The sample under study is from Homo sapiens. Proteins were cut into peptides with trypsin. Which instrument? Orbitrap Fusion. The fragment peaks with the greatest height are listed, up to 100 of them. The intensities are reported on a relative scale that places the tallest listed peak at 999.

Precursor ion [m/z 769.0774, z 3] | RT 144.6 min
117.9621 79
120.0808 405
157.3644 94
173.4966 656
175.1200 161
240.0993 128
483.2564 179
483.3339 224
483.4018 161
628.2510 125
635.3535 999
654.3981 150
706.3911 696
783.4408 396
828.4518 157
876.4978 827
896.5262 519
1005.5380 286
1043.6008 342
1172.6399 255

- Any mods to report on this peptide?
  None to report.

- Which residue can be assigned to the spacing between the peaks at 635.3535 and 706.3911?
  The residue mass of alanine (A) is 71.0371, which matches the gap of 71.0376.

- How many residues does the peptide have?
  Length: 20 residues.

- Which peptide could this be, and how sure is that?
  ELRAALELFEQEGLAPYLSR
Confidence: 99%

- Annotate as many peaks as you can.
  635.3535 (y5), 876.4978 (y8), 706.3911 (y6), 896.5262 (b8), 120.0808 (imm(F)), 783.4408 (b7), 1043.6008 (b9), 1005.5380 (y9), 1172.6399 (b10), 175.1200 (y1), 654.3981 (b6)